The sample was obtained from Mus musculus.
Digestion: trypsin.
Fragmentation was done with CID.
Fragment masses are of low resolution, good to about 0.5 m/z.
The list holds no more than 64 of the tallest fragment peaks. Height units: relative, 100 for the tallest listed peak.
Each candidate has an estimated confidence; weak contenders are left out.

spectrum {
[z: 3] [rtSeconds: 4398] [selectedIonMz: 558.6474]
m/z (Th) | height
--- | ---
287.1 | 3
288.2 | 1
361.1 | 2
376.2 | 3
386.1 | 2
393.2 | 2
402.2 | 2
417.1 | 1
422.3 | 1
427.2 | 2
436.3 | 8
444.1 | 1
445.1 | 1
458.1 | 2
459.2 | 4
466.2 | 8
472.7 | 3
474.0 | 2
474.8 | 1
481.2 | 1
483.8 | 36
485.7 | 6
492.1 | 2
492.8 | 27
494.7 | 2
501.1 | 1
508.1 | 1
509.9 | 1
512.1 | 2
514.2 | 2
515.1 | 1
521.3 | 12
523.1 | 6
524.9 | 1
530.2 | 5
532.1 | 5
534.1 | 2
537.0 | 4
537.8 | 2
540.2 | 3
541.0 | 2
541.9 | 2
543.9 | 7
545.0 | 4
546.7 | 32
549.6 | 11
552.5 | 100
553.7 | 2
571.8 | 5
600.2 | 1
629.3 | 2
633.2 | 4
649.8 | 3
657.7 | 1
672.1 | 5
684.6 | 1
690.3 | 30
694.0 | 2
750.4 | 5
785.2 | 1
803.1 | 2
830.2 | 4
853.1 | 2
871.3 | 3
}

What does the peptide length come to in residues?
14 residues.

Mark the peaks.
ion	m/z
y4	532.1
y5 +T	633.2
y6 +G	690.3
b7	871.3
b7++	436.3
b8++ +L	492.8
b9++ +G	521.3
b10++ +T	571.8
b11++ +D	629.3
b13++ +EL	750.4
b8-H2O++	483.8

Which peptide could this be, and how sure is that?
(+229.16)-LIDAAGTLGTDELR [firm, 99%]

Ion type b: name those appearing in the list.
b7, b8, b9, b10, b11 and b13.

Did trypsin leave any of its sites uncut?
None.

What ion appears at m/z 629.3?
m/z 629.3, ion b11++, the first 11 residues (LIDAAGTLGTD), charge 2+.